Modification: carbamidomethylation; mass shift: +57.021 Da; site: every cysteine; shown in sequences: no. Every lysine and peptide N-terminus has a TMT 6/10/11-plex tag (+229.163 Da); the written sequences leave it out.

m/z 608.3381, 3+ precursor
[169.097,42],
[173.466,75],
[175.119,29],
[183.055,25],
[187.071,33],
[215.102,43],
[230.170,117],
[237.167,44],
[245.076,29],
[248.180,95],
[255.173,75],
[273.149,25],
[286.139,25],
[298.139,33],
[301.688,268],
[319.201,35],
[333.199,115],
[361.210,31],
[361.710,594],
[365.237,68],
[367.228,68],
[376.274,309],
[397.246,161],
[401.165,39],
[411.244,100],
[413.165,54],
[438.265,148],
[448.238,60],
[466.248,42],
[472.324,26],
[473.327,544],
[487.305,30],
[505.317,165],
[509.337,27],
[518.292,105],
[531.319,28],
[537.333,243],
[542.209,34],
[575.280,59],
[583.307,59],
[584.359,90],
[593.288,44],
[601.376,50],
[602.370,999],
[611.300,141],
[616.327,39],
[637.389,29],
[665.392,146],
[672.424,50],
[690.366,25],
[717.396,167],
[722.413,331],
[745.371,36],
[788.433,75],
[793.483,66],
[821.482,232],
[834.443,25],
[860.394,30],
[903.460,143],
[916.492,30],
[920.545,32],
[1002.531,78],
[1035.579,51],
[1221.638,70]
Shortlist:
1) HAVQGVVDADPEK (99%)
Mods: only the fixed ones
Precursor mass error: -3.6 ppm
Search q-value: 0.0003
Organism: Chaetomium thermophilum
Precursor neutral mass: 1821.992 Da
Order not shown by the fragments: none
Ions assigned:
602.370: y3
361.710: b5^2
722.413: b5
376.274: y1
301.688: y3^2
537.333: b3
821.482: b6
717.396: y4
505.317: y2
438.265: b2
665.392: b4
903.460: y6
230.170: intact tag
333.199: b4^2
518.292: b8^2
411.244: b6^2
584.359: y3-H2O
1002.531: y7
788.433: y5
1221.638: b10
367.228: b1
793.483: a6
413.165: ADPE internal
1035.579: b8
215.102: VD internal
401.165: VDAD internal
187.071: DA internal
920.545: b7
487.305: y2-H2O
509.337: a3
286.139: VDA internal

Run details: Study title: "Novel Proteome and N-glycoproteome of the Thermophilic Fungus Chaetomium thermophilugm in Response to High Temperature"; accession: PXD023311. Sample origin: Thermochaetoides thermophila. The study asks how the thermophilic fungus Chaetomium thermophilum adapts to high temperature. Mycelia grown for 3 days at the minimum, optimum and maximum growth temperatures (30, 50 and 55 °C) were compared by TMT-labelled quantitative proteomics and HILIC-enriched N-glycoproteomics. The digestion used trypsin. Instrument: Q Exactive Plus, HCD.